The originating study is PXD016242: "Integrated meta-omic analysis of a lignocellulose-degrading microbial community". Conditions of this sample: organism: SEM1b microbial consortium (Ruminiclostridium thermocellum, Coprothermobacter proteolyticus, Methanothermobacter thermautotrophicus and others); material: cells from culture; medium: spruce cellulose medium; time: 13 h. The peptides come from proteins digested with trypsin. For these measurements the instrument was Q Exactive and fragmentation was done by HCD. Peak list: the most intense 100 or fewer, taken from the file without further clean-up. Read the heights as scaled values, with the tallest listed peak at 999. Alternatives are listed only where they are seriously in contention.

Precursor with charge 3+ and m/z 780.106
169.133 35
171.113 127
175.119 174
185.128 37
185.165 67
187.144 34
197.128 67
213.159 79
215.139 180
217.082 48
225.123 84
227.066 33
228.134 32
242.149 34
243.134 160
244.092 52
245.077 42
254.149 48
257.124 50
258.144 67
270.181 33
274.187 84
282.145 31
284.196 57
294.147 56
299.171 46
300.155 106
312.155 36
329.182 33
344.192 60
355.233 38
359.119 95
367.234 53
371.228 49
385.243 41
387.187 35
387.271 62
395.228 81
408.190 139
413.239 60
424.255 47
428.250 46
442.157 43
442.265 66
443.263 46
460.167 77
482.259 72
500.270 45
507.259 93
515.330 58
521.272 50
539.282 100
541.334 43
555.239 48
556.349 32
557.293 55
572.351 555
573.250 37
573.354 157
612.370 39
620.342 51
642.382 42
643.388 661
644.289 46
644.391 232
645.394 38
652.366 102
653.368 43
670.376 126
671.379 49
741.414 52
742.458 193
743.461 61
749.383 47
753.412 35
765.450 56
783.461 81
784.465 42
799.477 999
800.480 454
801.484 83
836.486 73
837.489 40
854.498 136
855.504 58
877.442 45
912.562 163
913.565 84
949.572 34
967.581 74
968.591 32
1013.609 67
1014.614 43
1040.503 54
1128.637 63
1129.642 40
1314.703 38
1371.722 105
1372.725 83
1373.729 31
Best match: ELGLSGLIAIGGEDTLGVAGQLVR (0.99)
Mods: none
Chemical formula: C102H176N28O34
Theoretical neutral mass: 2337.2904 Da
Share of listed intensity explained: 83%
Bond coverage: 21 of 23
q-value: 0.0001
Protein match: 6-phosphofructokinase 1 (Phosphofructokinase 1)(Phosphohexokinase 1) (ATP-PFK) (COPRO5265_0860, B5Y8V1)
Residues: 94-117
Taxon: Coprothermobacter proteolyticus
Neutral mass: 2337.296 Da
Residues the ladder does not order: E1-L2, G12-E13
Peak labels: y8 (799.477), y6 (643.388), y5 (572.351), y8 iso1 (800.480), y6 iso1 (644.391), y7 (742.458), a2 (215.139), y1 (175.119), y9 (912.562), b2 (243.134), y5 iso1 (573.354), b9 (854.498), internal-LG (171.113), b7 (670.376), b3 (300.155), y14 (1371.722), b7-H2O (652.366), b6-H2O (539.282), internal-GGED (359.119), b2-H2O (225.123), y2 (274.187), y9 iso1 (913.565), y14 iso1 (1372.725), y8 iso2 (801.484), b8 (783.461), b4-H2O (395.228), internal-LV (213.159), b10 (967.581), b9-H2O (836.486), b5-H2O (482.259), y10 (1013.609), internal-LV-CO (185.165), internal-GLS (258.144), y11 (1128.637), y3 (387.271), y7 iso1 (743.461), b4 (413.239), y4 (515.330), b9 iso1 (855.504), internal-LGL (284.196), b8-H2O (765.450), b6 (557.293), internal-GGE (244.092), y12-H2O^2 (620.342), internal-AGQ (257.124), internal-LGLS (371.228), b7 iso1 (671.379), internal-DT (217.082), internal-GQL (299.171), b5 (500.270), b7-H2O iso1 (653.368), y10 iso1 (1014.614), a7 (642.382), b8 iso1 (784.465), internal-ED (245.077), a4 (385.243), b9-H2O iso1 (837.489), y11 iso1 (1129.642), y6 iso2 (645.394), internal-GLIA (355.233), y13 (1314.703), internal-IA (185.128), internal-DTLG (387.187), internal-QL (242.149), b10-H2O (949.572), internal-LGV (270.181), internal-ED-H2O (227.066), internal-IGG (228.134), b10 iso1 (968.591), b3-H2O (282.145), y14 iso2 (1373.729)